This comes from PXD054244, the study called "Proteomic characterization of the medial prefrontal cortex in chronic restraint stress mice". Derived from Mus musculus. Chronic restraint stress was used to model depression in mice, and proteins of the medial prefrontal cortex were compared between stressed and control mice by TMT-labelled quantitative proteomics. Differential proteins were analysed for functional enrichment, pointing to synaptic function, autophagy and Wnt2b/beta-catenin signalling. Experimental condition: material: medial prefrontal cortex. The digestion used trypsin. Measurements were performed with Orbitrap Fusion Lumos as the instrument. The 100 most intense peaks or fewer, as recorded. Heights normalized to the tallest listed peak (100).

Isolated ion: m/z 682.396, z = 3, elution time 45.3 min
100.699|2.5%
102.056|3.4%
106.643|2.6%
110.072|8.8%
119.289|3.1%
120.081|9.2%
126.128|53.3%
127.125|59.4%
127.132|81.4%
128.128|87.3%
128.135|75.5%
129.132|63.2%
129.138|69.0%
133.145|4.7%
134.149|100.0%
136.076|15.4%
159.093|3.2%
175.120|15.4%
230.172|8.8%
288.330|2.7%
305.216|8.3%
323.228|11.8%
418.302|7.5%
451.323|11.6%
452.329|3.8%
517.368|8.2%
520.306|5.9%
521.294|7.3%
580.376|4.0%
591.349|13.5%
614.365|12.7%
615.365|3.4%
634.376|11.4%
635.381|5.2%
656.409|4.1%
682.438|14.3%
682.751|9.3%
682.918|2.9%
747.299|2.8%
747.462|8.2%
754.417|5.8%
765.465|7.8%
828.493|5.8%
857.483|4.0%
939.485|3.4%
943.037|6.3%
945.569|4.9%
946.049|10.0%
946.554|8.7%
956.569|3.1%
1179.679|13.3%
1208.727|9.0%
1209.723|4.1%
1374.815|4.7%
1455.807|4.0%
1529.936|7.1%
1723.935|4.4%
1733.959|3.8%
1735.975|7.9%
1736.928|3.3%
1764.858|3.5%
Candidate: (tmtpro)-DTILLNDQTLPTIQR [0.99]
Modified residues: a TMTpro tag on the N-terminus
Calculated mass: 2044.1489 Da
Source protein: Coiled-coil domain containing 149 (Ccdc149, F6V035)
Organism: Mus musculus
Measured neutral mass: 2044.166 Da
Fragment annotation:
134.149 → reporter ion
128.128 → reporter ion
127.132 → reporter ion
128.135 → reporter ion
129.138 → reporter ion
129.132 → reporter ion
127.125 → reporter ion
126.128 → reporter ion
175.120 → y1
614.365 → y5
634.376 → b3
305.216 → cleaved tag
747.462 → b4
521.294 → b2
828.493 → y7
635.381 → b3 isotope
133.145 → reporter ion
615.365 → y5 isotope
956.569 → y8